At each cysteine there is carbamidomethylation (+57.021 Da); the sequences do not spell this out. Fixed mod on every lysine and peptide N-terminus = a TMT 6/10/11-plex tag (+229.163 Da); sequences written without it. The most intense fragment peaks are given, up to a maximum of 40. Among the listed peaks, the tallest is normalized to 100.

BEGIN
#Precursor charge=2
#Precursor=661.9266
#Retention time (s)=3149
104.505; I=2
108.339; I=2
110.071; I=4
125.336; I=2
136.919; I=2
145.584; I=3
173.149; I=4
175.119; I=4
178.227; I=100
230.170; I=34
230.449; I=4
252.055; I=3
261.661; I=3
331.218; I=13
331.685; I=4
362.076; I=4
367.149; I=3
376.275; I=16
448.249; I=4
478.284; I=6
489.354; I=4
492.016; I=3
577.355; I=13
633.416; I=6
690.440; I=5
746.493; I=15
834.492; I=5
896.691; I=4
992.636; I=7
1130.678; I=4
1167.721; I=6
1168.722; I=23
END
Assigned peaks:
ion	m/z
y1	376.28
y2	489.35
y4	633.42
y5	746.49
y7	992.64
b1	331.22
b2	478.28
b3	577.36
b4	690.44
b6	834.49
tag ion	230.17
Best hit: TFVLGSIK
Posterior probability: 0.99
PTMs: only the fixed ones | Formula: C57[13C]8H109N11[15N]2O15 | Calculated monoisotopic mass: 1321.8375 Da | Error: +0.9 ppm | Matched intensity: 40% | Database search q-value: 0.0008

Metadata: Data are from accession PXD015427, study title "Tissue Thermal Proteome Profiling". Organism of origin: Rattus norvegicus. The peptides result from digestion with trypsin. Which instrument and fragmentation? Q Exactive and HCD.